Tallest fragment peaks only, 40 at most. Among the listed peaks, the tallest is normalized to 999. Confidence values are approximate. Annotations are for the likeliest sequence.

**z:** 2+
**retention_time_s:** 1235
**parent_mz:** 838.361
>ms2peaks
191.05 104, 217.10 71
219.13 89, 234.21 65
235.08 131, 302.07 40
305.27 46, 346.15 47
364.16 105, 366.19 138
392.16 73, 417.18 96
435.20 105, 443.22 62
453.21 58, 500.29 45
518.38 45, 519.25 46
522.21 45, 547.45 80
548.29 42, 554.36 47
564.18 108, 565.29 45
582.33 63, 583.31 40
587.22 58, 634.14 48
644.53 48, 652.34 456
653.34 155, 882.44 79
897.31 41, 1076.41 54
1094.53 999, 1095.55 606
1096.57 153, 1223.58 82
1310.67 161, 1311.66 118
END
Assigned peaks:
* 1094.53 = y10
* 1095.55 = y10 isotope
* 652.34 = y6
* 1310.67 = y12
* 653.34 = y6 isotope
* 366.19 = b3
* 1311.66 = y12 isotope
* 564.18 = b5-H2O
* 435.20 = b4-H2O
* 191.05 = a2
* 219.13 = b2
* 1223.58 = y11
* 882.44 = y8
* 392.16 = y4
* 217.10 = y2-NH3
* 234.21 = y2
* 582.33 = b5
* 453.21 = b4
* 1076.41 = y10-H2O
* 554.36 = a5
* 305.27 = y3
* 565.29 = b5-H2O isotope
Interpretation: AFM[Oxidation]SEPDTEPYSASK (prob. 99%)
Elemental formula: C72H106N16O28S
Monoisotopic mass: 1674.7083 Da
From protein: Short-chain dehydrogenase/reductase SDR (Ccel_1173, B8I030)
Species: Ruminiclostridium cellulolyticum
Order taken from the database: A1-F2, P6-D7, T8-E9, P10-Y11, S14-K15

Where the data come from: The peptides come from proteins digested with trypsin. Spectra were acquired by HCD fragmentation; the instrument was LTQ Orbitrap Elite. Fragment tolerance: 0.5 m/z.